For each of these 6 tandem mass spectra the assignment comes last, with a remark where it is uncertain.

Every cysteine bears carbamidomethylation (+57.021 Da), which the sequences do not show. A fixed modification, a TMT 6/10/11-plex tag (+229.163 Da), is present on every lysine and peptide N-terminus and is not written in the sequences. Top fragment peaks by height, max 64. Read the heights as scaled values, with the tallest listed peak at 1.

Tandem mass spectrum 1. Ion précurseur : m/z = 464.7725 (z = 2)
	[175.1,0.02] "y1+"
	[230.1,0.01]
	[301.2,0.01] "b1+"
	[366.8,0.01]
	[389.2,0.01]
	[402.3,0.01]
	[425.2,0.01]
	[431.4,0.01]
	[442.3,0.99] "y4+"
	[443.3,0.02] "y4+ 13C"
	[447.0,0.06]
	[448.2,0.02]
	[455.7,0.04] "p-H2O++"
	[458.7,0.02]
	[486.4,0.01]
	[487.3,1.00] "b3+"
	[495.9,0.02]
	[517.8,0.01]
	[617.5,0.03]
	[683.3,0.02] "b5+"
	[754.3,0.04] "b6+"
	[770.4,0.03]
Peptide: AADPVAR (medium, 80%)

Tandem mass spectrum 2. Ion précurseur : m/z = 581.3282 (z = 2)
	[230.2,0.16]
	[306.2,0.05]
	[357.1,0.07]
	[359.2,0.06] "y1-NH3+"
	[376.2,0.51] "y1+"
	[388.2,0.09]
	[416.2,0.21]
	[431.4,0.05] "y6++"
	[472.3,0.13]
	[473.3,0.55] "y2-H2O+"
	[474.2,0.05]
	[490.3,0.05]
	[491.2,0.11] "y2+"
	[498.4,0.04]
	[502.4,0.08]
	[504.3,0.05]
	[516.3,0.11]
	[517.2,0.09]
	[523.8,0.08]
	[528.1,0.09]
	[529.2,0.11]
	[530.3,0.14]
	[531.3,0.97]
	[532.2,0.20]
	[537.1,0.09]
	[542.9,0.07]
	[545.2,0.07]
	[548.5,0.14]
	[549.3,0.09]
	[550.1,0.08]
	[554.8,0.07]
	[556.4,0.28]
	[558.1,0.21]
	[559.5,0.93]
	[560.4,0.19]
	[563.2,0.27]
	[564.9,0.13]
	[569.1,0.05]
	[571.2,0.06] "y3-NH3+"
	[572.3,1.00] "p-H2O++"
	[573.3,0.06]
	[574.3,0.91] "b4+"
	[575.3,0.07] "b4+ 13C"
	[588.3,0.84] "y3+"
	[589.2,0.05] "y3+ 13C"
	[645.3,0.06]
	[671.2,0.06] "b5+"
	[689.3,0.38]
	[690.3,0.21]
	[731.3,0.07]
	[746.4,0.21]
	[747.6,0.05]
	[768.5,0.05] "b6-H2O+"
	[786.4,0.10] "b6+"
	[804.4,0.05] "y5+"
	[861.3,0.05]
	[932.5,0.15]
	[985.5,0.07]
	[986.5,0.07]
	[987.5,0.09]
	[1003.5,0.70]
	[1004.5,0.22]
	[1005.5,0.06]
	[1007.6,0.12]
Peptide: AGESPDK (low, 50%)

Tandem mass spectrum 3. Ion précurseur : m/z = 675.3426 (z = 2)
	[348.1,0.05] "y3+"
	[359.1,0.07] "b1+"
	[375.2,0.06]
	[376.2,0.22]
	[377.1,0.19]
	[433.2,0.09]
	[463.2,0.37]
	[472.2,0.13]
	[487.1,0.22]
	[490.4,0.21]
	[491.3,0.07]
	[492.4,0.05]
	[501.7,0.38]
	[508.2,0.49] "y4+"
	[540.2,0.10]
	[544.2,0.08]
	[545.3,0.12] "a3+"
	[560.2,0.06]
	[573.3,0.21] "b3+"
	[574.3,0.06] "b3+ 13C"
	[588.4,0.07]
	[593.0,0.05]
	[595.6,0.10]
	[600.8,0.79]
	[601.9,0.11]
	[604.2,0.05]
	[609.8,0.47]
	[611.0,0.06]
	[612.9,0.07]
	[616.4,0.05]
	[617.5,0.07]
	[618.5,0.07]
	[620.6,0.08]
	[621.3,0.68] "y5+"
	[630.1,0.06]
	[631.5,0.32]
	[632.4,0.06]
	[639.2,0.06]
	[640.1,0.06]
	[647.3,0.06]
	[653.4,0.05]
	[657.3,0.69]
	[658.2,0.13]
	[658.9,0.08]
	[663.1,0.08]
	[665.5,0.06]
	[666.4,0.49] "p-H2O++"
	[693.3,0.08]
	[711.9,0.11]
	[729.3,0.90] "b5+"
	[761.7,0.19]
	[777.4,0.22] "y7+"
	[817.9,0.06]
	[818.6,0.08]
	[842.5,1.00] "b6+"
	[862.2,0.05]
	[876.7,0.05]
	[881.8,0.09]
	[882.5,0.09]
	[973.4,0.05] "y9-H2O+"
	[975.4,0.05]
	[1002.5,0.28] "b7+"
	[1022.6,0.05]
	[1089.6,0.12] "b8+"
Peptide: EDVGVICSEL (high, 98%)
Calculated mass: 1348.6747 Da
Mass error: -3.0 ppm

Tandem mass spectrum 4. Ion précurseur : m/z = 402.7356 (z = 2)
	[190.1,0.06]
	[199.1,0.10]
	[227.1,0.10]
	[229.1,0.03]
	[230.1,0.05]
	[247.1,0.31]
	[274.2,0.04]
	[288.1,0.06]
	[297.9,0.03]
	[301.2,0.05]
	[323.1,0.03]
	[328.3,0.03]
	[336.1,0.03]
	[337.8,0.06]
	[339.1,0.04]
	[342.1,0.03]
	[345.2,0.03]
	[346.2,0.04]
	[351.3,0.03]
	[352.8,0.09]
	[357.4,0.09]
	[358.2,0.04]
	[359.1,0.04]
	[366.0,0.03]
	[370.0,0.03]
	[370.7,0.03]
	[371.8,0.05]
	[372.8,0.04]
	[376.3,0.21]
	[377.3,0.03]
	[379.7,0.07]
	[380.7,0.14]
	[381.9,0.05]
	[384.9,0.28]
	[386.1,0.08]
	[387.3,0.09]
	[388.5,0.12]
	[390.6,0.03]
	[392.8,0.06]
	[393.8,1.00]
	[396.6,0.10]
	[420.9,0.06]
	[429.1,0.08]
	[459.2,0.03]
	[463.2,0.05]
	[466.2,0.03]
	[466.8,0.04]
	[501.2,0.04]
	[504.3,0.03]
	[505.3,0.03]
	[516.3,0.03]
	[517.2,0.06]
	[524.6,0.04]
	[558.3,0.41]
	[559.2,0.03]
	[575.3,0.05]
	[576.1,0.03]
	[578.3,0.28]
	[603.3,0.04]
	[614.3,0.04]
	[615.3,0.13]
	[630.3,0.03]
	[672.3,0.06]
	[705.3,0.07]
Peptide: unknown

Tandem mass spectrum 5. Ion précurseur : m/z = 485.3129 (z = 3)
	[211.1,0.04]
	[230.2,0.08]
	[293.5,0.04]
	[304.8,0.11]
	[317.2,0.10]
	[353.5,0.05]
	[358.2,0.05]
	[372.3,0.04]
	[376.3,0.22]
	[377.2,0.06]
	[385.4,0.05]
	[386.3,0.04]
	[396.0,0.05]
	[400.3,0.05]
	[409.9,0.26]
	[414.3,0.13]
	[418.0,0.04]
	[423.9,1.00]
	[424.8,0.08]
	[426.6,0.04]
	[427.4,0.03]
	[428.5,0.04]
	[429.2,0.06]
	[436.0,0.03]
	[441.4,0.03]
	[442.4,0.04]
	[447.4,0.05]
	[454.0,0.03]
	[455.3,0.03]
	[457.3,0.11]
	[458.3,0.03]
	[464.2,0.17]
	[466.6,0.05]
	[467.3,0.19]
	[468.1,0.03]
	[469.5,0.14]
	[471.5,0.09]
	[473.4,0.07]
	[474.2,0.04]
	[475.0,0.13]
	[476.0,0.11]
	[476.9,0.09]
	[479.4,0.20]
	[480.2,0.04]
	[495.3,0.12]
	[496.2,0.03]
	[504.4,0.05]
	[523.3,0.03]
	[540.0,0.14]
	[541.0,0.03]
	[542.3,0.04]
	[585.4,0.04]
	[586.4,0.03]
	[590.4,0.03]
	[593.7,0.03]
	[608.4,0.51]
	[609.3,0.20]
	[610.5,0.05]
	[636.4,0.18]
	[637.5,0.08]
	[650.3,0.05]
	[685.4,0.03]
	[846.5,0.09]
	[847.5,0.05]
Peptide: unknown

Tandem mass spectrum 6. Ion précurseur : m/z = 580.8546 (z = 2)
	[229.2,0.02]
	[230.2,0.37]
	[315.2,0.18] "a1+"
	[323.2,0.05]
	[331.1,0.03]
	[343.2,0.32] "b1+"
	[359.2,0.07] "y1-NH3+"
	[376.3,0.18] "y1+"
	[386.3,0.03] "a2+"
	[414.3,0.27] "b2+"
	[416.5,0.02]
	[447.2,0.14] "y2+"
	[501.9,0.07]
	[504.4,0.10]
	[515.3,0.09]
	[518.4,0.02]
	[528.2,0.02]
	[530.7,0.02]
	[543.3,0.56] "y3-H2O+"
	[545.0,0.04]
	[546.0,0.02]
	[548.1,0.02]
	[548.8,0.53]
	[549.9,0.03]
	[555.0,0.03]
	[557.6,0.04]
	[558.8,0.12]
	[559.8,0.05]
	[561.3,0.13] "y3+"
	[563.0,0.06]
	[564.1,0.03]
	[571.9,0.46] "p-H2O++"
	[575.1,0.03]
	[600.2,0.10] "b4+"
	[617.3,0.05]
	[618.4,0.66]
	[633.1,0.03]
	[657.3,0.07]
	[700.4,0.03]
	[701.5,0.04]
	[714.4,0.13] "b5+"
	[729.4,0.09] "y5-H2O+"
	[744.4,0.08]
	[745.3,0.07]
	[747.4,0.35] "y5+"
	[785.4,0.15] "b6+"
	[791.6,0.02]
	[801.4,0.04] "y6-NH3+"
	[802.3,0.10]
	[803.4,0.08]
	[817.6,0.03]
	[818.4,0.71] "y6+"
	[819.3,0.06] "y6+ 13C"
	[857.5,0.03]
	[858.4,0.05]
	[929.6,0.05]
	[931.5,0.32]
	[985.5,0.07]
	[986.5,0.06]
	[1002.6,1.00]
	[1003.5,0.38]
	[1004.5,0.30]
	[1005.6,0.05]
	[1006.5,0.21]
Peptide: LAGENAK (low, 45%) / LAEGNAK (very low, 20%)

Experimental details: The sample under study is from Rattus norvegicus. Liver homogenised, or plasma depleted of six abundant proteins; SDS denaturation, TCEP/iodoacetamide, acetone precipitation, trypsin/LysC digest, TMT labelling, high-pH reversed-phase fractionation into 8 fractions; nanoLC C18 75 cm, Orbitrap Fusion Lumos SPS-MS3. Experimental condition: strain: Han Wistar (RjHan:WI); time: 12 weeks on diet; diet: CDAA and CSAA animals mixed in one TMT plex. Digested with trypsin. Instrument and fragmentation method: Orbitrap Fusion Lumos, CID. The fragment scans are low resolution (about ±0.5 m/z).